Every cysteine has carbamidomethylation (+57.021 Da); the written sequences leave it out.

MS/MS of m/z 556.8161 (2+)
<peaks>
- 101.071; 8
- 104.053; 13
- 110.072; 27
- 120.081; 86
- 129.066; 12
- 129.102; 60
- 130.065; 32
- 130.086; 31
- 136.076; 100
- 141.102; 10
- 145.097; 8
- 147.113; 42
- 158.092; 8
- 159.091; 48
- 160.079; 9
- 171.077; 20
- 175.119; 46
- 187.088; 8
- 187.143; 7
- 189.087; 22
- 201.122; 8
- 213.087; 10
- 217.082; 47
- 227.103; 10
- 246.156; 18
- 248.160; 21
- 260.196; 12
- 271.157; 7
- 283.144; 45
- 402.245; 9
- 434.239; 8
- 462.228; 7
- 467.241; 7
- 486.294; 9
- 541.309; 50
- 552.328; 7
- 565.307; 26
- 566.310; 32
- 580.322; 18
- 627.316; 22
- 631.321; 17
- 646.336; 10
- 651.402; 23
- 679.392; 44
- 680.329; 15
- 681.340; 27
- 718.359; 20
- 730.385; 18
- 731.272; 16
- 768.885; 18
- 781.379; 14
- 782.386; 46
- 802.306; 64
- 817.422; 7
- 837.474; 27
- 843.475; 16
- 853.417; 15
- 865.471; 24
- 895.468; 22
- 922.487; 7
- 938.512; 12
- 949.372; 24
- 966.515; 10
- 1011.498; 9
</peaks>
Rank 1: RFYIVWTK [99%]
Calculated monoisotopic mass: 1111.6179 Da
Mass error: -0.2 ppm
Intensity explained: 39%
Backbone bonds with an ion: 5 of 7
Peak labels:
* 147.11 = y1
* 248.16 = y2
* 434.24 = y3
* 467.24 = b3
* 580.32 = b4
* 679.39 = b5
* 865.47 = b6
* 966.52 = b7
* 129.10 = y1-H2O
* 130.09 = y1-NH3
* 938.51 = y7-H2O
* 552.33 = a4
* 651.40 = a5
* 837.47 = a6
* 120.08 = immonium F
* 136.08 = immonium Y
* 159.09 = immonium W

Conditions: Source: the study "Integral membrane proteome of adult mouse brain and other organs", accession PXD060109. Sample organism: Mus musculus. The sample: genotype: wild type; material: kidney; extract: integral membrane fraction (carbonate-extracted); time: adult. Protein digestion was performed with trypsin.